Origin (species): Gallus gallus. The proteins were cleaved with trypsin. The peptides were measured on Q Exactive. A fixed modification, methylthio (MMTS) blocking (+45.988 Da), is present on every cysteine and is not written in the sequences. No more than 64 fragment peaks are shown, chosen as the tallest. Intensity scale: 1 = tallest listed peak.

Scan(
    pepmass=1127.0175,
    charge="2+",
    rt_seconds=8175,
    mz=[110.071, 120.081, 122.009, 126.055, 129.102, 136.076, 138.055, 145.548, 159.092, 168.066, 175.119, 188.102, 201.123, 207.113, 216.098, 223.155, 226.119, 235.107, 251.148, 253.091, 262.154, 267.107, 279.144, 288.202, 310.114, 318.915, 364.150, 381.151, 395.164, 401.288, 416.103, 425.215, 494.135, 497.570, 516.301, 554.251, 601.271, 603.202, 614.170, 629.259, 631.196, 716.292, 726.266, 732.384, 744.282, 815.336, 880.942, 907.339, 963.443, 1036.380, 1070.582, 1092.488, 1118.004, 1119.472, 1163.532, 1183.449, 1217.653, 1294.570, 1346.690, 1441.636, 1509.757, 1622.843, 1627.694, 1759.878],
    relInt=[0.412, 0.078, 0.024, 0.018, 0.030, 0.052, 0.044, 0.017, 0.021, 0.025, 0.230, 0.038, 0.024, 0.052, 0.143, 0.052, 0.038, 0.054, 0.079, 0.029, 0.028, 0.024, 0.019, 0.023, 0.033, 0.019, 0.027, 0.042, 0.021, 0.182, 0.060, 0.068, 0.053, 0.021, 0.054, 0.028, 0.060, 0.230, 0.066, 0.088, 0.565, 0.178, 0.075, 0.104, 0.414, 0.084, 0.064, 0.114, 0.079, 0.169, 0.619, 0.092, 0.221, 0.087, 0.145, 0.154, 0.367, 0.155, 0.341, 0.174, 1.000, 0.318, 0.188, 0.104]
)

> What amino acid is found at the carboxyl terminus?
Arginine, written R.

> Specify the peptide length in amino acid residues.
The peptide has 18 residues.

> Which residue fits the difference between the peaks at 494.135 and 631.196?
The residue matching the gap of 137.061 is histidine (H), residue mass 137.059.

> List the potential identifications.
NTCEHIYEFPQLSEDLIR [0.99]

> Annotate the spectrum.
* 1509.757 = y12
* 1070.582 = y9
* 631.196 = b5
* 744.282 = b6
* 110.071 = Imm-H
* 1217.653 = y10
* 1346.690 = y11
* 1622.843 = y13
* 603.202 = a5
* 175.119 = y1
* 1118.004 = p-H2O++
* 401.288 = y3
* 1036.380 = b8
* 1183.449 = b9
* 216.098 = b2
* 907.339 = b7
* 1759.878 = y14
* 732.384 = y6
* 251.148 = int HI
* 120.081 = Imm-F
* 726.266 = b6-H2O
* 614.170 = b5-NH3
* 416.103 = int CEH
* 494.135 = b4
* 136.076 = Imm-Y
* 223.155 = int HI-CO
* 188.102 = a2
* 226.119 = int PQ
* 201.123 = int LS
* 267.107 = int EH
* 288.202 = y2